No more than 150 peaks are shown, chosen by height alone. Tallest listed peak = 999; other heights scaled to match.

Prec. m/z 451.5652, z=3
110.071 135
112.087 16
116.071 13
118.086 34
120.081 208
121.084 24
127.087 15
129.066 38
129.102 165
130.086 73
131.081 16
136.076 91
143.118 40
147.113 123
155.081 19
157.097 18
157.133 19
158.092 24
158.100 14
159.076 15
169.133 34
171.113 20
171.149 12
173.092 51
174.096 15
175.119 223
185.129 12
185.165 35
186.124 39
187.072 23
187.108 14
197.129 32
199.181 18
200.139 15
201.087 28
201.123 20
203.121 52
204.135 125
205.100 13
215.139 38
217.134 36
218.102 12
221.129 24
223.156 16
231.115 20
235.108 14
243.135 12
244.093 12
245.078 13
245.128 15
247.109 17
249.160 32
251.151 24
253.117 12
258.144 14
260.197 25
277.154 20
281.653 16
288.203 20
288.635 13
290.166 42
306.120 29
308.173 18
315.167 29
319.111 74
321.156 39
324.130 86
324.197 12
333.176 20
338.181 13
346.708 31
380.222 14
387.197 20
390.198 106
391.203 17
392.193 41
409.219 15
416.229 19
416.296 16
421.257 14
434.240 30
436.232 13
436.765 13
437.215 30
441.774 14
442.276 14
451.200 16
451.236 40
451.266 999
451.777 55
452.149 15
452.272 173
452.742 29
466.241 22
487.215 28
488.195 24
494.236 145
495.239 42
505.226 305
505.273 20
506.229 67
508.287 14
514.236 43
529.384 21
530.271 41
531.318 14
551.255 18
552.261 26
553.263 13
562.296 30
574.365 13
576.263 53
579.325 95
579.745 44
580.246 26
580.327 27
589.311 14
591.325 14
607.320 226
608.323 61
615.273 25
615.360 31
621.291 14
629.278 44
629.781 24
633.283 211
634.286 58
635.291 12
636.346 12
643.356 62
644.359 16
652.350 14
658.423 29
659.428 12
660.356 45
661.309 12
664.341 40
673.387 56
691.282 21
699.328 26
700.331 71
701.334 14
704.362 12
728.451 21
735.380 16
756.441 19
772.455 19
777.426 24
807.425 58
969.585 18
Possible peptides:
#1 GEHIGLIGAN(+0.98)GEGK - 99%
PTMs: deamidation on N10
Explained intensity: 37%
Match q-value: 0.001
From protein: ATP-binding cassette domain-containing protein (GQ588_08455, A0A857DJJ2)
Residues whose order the peaks leave open: G1-E2
Annotation: 147.11 y1; 204.14 y2; 333.18 y3; 390.20 y4; 505.23 y5; 253.12 y5++; 576.26 y6; 288.64 y6++; 633.28 y7; 187.07 b2; 324.13 b3; 437.22 b4; 494.24 b5; 607.32 b6; 777.43 b8; 129.10 y1-H2O; 130.09 y1-NH3; 186.12 y2-H2O; 187.11 y2-NH3; 315.17 y3-H2O; 487.22 y5-H2O; 488.20 y5-NH3; 615.27 y7-H2O; 306.12 b3-H2O; 589.31 b6-H2O; 159.08 a2; 409.22 a4; 466.24 a5; 579.33 a6; 244.09 int. GAN(+0.98); 308.17 int. HIG; 421.26 int. HIGL; 110.07 imm(H); 391.20 y4 13C; 495.24 b5 13C; 506.23 y5 13C; 580.33 a6 13C; 608.32 b6 13C; 634.29 y7 13C; 635.29 y7 13C2

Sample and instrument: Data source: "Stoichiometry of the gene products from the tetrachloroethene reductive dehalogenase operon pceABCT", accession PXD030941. Organism: Dehalobacter restrictus. Enzymatic digestion was performed using trypsin. Instrument: Orbitrap Exploris 480 (fragmentation by HCD).